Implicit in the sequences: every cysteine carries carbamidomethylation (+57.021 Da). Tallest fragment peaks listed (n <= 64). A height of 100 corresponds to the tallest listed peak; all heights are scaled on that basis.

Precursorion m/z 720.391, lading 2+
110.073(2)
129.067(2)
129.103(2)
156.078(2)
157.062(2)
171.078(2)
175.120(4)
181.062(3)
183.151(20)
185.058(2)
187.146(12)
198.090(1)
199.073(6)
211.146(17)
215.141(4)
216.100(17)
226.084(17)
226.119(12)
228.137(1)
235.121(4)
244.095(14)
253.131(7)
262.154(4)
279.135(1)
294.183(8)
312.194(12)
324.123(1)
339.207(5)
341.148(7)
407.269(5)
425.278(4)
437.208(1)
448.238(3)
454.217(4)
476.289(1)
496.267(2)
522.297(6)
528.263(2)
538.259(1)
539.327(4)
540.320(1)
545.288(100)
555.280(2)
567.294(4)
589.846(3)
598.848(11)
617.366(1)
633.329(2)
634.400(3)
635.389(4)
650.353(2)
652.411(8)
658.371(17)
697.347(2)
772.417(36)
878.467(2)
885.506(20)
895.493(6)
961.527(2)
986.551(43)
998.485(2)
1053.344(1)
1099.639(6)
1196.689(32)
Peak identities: 175.120: y1 | 183.151: int PL-CO | 187.146: int LT-CO | 211.146: int PL | 215.141: int LT | 216.100: a2 | 226.084: b2-H2O | 228.137: int LN | 244.095: b2 | 262.154: y2 | 294.183: int PLT-H2O | 312.194: int PLT | 324.123: b3-NH3 | 341.148: b3 | 425.278: int PLTL | 437.208: b4-NH3 | 448.238: y3 | 528.263: y4-NH3 | 538.259: b5-NH3 | 539.327: int PLTLN | 545.288: y4 | 555.280: b5 | 589.846: y10-H2O^2 | 598.848: y10^2 | 650.353: b6-H2O | 652.411: int PLTLNI | 658.371: y5 | 772.417: y6 | 878.467: b8-NH3 | 885.506: y7 | 895.493: b8 | 986.551: y8 | 1099.639: y9 | 1196.689: y10
Ranking: {"NEPLTLNIPWSR": "near certain"}
Modifications: none
Chemical formula: C65H102N18O19
Explained intensity: 83%
Protein match: Ephexin-1 (NGEF, Q8N5V2)
Protein's organism: Homo sapiens
Stretches of unproven order: N1-E2

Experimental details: The biological material was derived from Homo sapiens. Frag. method: HCD.